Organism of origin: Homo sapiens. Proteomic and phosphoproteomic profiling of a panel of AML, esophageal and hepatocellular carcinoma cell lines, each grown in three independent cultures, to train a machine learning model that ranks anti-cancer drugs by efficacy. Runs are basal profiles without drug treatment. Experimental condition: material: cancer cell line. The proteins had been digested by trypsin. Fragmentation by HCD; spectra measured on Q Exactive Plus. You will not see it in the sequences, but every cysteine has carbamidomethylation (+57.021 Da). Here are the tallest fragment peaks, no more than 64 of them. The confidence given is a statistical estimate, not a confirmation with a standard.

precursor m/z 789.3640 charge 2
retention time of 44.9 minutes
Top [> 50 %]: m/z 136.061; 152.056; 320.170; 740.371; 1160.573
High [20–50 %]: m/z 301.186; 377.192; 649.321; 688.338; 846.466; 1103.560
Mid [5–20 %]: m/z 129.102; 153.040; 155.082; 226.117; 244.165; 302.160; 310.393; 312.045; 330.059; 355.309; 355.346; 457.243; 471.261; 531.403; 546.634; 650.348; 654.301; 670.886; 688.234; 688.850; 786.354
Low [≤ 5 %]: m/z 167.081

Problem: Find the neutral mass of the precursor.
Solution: In daltons, 1576.713, from (m/z − 1.00728) × 2.

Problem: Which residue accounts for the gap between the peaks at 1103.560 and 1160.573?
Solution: The gap equals 57.013 and corresponds to glycine (G), which has a residue mass of 57.021.

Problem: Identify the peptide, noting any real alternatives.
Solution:
#1 S[Phospho]LHGPCPVTTFGPK, probability 99%

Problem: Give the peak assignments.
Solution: {"244.165": "y2", "301.186": "y3", "650.348": "y6", "846.466": "y8", "1103.560": "y10", "1160.573": "y11", "649.321": "y12²⁺", "129.102": "y1-H2O", "320.170": "b3-H3PO4", "377.192": "b4-H3PO4", "740.371": "p-H3PO4²⁺", "155.082": "internal GP"}

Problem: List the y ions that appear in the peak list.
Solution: y2, y3, y6, y8, y10, y11 and y12.